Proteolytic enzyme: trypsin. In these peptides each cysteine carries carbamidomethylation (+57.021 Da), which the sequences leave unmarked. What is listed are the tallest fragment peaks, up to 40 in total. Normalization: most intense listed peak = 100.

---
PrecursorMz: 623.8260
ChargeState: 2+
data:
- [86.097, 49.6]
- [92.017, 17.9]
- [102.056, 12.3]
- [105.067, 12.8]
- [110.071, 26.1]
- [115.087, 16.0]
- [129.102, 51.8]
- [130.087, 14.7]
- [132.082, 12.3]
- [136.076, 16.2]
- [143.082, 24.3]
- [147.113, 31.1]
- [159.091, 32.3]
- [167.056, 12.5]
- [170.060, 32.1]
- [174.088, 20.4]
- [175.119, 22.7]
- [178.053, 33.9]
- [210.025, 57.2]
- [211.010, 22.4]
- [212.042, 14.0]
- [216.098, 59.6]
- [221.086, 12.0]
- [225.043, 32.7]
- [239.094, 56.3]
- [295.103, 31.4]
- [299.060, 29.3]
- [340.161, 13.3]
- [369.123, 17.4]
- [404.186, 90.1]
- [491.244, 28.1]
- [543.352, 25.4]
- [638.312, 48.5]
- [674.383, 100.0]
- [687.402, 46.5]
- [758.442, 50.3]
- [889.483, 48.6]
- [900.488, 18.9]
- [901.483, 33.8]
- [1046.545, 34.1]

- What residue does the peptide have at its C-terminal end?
  Lysine [K].

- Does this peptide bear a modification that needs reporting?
  Negative.

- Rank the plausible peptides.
  AASQMAGSPSVLK
Chance of being right: 0.99
Also possible: none found

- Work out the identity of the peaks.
  y1 147.11 | y5 543.35 | y7 687.40 | y8 758.44 | y9 889.48 | b2 143.08 | y1-H2O 129.10 | y1-NH3 130.09 | b4-H2O 340.16 | a2 115.09 | int. AGS 216.10 | imm L/I 86.10

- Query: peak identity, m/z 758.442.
  m/z 758.442 = y8; the last 8 residues (AGSPSVLK), charge 1+.

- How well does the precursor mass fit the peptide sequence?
  The theoretical value, m/z 623.8266, yields a relative error of -1.0 ppm.

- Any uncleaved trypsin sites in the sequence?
  None were missed.